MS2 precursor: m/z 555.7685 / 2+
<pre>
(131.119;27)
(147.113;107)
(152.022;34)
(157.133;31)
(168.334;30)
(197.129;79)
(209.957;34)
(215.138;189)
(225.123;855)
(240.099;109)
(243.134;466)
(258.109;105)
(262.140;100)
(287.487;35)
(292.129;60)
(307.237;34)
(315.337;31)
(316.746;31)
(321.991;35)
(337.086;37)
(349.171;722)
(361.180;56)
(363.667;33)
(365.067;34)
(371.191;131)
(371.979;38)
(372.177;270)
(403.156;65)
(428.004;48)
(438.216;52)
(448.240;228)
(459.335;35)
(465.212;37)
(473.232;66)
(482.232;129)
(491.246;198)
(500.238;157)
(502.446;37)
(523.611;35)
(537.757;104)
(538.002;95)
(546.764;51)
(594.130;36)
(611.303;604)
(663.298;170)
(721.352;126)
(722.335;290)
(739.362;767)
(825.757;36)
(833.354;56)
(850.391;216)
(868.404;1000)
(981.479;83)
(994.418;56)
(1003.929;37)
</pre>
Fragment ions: 147.113: y_1; 262.140: y_2; 349.171: y_3; 448.240: y_4; 611.303: y_5; 739.362: y_6; 868.404: y_7; 491.246: y_8^2; 243.134: b_2; 372.177: b_3; 500.238: b_4; 663.298: b_5; 721.352: y_6-18; 722.335: y_6-17; 361.180: y_6-18^2; 850.391: y_7-18; 225.123: b_2-18; 215.138: a_2; 546.764: prec-18^2; 240.099: int. EQ-18; 258.109: int. EQ; 292.129: int. QY; 371.191: int. LEQ
Peptide: [+42.0106]-SLEQYVSDK - 0.99
Matched intensity: 82%; Backbone bonds with an ion: 8 of 8; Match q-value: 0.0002

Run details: The origin of the sample is Schizosaccharomyces pombe. The study asks which proteins associate with the essential fission yeast G-patch protein Cwf28, to place it within the spliceosome. Native Cwf28-containing complexes were isolated by tandem affinity purification from a TAP-tagged strain and identified by LC-MS/MS. Two biological replicates were each measured in technical duplicate, with no control pulldown. Tandem affinity purification of Cwf28-TAP complexes; DTT reduction, iodoacetamide alkylation, overnight trypsin digestion, C18 microtip cleanup; nanoLC C18 60-min gradient on Orbitrap Elite, DDA Top15 HCD; technical duplicates; MaxQuant iBAQ. Experimental condition: strain: h- cwf28-TAP::KanMX4; genotype: Cwf28 C-terminally TAP-tagged; material: tandem affinity purification eluate from cells; treatment: bait: Cwf28-TAP; medium: YE + 5S, 32 °C; extract: tandem affinity purification, tryptic digest. The protease used was trypsin. Instrument used: LTQ Orbitrap Elite. Fragmentation used: HCD.